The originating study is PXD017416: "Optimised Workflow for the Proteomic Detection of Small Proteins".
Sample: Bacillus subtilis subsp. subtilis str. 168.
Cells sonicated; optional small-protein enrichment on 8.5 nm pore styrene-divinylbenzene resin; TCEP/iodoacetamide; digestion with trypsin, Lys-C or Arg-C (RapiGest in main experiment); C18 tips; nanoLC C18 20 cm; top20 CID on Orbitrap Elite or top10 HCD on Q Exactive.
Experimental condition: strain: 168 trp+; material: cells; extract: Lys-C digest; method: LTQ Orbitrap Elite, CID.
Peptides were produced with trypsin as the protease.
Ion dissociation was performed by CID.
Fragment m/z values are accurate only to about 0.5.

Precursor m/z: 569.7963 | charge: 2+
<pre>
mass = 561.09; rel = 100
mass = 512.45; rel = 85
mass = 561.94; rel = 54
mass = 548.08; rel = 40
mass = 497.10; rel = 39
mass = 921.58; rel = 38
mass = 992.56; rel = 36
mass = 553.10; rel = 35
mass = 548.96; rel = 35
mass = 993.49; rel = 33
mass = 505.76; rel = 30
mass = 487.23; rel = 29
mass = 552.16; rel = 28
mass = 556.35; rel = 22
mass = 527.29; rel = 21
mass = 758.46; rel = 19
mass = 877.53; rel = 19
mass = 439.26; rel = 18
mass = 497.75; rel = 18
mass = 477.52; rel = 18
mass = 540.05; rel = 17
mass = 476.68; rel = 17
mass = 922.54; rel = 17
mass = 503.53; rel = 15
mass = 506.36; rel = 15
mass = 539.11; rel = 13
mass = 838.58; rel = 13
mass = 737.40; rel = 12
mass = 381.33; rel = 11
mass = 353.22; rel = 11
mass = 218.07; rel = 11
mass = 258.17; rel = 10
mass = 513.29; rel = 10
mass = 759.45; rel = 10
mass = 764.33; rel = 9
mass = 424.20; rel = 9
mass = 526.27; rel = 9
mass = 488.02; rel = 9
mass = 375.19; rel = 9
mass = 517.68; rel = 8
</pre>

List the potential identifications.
{"DANTSRIYAK": "high"}

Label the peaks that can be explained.
- y2, 218.07
- y3, 381.33
- b9++, 497.10
- y9++, 512.45
- p-H2O++, 561.09
- y6, 737.40
- b7, 758.46
- b7 M+1, 759.45
- y7, 838.58
- b8, 921.58
- b8 M+1, 922.54
- b9, 992.56

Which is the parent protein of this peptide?
Probable transcriptional regulatory protein YeeI (yeeI, O31509), residues 16 to 25.

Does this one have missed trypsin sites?
Uncut after R6; total 1.